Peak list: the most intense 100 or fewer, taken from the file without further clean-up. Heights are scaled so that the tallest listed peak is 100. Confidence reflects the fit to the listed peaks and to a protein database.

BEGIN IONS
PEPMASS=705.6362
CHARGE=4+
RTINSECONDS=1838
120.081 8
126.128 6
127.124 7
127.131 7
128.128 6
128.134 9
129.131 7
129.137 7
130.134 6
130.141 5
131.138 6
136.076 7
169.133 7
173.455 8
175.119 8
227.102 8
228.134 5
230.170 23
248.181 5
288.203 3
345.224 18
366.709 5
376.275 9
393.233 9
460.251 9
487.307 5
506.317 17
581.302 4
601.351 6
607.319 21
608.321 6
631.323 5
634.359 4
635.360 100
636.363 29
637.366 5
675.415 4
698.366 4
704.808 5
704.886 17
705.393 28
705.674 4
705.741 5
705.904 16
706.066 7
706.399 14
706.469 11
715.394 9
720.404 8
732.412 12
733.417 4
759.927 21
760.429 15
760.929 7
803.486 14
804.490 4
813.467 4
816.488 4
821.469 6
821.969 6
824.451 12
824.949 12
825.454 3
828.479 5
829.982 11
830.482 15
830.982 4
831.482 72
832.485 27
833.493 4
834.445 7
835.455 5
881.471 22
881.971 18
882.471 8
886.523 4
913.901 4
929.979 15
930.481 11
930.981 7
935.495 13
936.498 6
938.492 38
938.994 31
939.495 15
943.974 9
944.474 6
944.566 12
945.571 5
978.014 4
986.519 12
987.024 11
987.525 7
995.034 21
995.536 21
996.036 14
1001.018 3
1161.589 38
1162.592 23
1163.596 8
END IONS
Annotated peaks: y1 (175.119), y3 (345.224), y4 (460.251), y5 (607.319), y6 (720.404), y7 (834.445), y8 (935.495), y10 (1161.589), y10++ (581.302), y11++ (759.927), y12++ (824.451), y13++ (881.471), y14++ (938.492), y15++ (995.034), b1 (393.233), b2 (506.317), b3 (635.360), b4 (732.412), b5 (831.482), b6 (944.566), b10++ (829.982), y14-NH3++ (929.979), y15-NH3++ (986.519), b5-H2O (813.467), b10-NH3++ (821.469), a5 (803.486), int EP (227.102), int LN (228.134), int EK[TMT6plex] (487.307), int NEK[TMT6plex] (601.351), int NNEK[TMT6plex] (715.394), F immonium (120.081), Y immonium (136.076), whole tag (230.170), tag reporter (126.128), tag reporter (127.124), tag reporter (127.131), tag reporter (128.128), tag reporter (128.134), tag reporter (129.131), tag reporter (129.137), tag reporter (130.134), tag reporter (130.141), tag reporter (131.138), y5 isotope (608.321), b3 isotope (636.363), b3 2nd isotope (637.366), b4 isotope (733.417), y11++ isotope (760.429), y11++ 2nd isotope (760.929), a5 isotope (804.490), b10-NH3++ isotope (821.969), y12++ isotope (824.949), y12++ 2nd isotope (825.454), b10++ isotope (830.482), b10++ 2nd isotope (830.982), b5 isotope (832.485), b5 2nd isotope (833.493), y7 isotope (835.455), y13++ isotope (881.971), y13++ 2nd isotope (882.471), y14-NH3++ isotope (930.481), y14-NH3++ 2nd isotope (930.981), y8 isotope (936.498), y14++ isotope (938.994), y14++ 2nd isotope (939.495), b6 isotope (945.571), y15-NH3++ isotope (987.024), y15-NH3++ 2nd isotope (987.525), y15++ isotope (995.536), y15++ 2nd isotope (996.036), y10 isotope (1162.592), y10 2nd isotope (1163.596)
First choice: [TMT6plex]-YLEPVLNNEK[TMT6plex]PETNLFDVAR
Chance of being right: 0.99
Other candidates: none
Chemical formula: C122[13C]8H205N29[15N]2O38 | Theoretical neutral mass: 2818.5271 Da | Error: -4.0 ppm | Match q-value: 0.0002 | Organism: Homo sapiens

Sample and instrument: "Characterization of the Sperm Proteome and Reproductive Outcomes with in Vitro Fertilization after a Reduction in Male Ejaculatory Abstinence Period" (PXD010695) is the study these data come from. Organism of origin: Homo sapiens. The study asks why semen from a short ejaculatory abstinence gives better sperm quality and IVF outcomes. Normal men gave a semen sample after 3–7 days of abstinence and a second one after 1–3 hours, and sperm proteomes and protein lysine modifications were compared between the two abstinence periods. Sample conditions: material: sperm from semen; clinical group: normal. Protein digestion was performed with trypsin. Instrument and fragmentation method: Orbitrap Fusion, HCD.